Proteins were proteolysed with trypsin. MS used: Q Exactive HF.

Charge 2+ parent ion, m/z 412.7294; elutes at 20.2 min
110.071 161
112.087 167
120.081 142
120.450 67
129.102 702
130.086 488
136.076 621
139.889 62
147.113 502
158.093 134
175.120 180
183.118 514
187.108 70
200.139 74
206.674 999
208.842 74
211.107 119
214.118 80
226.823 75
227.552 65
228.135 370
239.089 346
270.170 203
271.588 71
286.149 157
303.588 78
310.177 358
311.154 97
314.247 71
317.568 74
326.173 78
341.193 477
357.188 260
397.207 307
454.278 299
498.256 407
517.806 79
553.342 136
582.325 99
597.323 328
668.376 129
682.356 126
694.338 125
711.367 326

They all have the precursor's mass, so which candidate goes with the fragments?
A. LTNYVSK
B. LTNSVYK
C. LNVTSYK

C
Ion types: b and y; matched: 2 for A, 3 for B and 7 for C.

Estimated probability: 99%
Assignments: 129.102: y1-H2O | 136.076: imm. Y | 147.113: y1 | 130.086: y1-NH3 | 498.256: y4 | 228.135: b2 | 310.177: y2 | 597.323: y5 | 711.367: y6 | 397.207: y3 | 694.338: y6-NH3 | 211.107: b2-NH3 | 200.139: a2